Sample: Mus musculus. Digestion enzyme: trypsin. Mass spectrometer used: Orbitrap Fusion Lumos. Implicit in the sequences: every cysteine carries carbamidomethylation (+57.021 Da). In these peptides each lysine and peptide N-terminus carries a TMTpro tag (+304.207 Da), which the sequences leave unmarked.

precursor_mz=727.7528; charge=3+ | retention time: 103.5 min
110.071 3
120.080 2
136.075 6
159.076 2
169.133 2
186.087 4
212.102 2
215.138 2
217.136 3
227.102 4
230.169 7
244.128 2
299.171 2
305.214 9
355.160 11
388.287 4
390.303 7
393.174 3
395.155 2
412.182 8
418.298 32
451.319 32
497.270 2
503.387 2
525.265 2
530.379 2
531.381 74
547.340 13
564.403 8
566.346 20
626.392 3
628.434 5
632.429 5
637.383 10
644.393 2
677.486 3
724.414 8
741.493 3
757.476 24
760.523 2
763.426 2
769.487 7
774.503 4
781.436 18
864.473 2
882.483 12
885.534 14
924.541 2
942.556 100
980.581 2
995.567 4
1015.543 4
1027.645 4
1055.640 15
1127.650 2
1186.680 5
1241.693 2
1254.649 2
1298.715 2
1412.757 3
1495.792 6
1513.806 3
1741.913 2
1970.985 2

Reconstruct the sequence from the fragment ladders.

The precursor appears at m/z 727.7528 with charge 3+; its neutral mass is 2180.237 Da.

y-ion series, C-terminus onward, starting at 19.018 (water plus a proton):
y1 451.319: +432.301 = K(+304.21)
y2 566.346: +115.027 = D
y3 637.383: +71.037 = A
y4 724.414: +87.031 = S
y5 781.436: +57.022 = G
y6 882.483: +101.047 = T
y7 995.567: +113.084 = L/I
The last y ion falls 1185.68 short of MH+, which corresponds to a stretch of undetermined residues

b ions: N-terminus first, starting mass one proton (1.007):
b1 418.298: +417.291 = L/I with the terminal +304.21
b2 531.381: +113.083 = L/I
b3 628.434: +97.053 = P
b4 757.476: +129.042 = E
b5 885.534: +128.058 = Q
b6 942.556: +57.022 = G
b7 1055.640: +113.084 = L/I
b8 1186.680: +131.040 = M

It matches ILPEQGLMLTGSADK, which is 2180.237 Da by calculation. The steps do not tell L from I, so the letters chosen there are not shown by the ladders.

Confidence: near certain
Fragment annotation: internal TG = 159.08 | internal QG = 186.09 | internal LT = 215.14 | internal PE = 227.10 | internal QGL = 299.17 | tag ion = 305.21 | internal PEQ = 355.16 | a1 = 390.30 | internal PEQG = 412.18 | b1 = 418.30 | y1 = 451.32 | a2 = 503.39 | internal PEQGL = 525.27 | b2 = 531.38 | y2 = 566.35 | b3 = 628.43 | y3 = 637.38 | y4 = 724.41 | b4 = 757.48 | y5-H2O = 763.43 | y5 = 781.44 | y6-H2O = 864.47 | y6 = 882.48 | b5 = 885.53 | b6-H2O = 924.54 | b6 = 942.56 | y7 = 995.57 | a7 = 1027.65 | b7 = 1055.64 | b8 = 1186.68
Apparently also in the isolation window: IITHPNFNGNTLDNDIM[Oxidation]LIK, charge 4, m/z 727.65; its peaks: y2 = 564.40 | b3 = 632.43 | y3 = 677.49 | b4 = 769.49 | b6 = 980.58 | b7 = 1127.65 | b8 = 1241.69 | b9 = 1298.72 | b10 = 1412.76 | b11 = 1513.81 | b13 = 1741.91 | b15 = 1970.99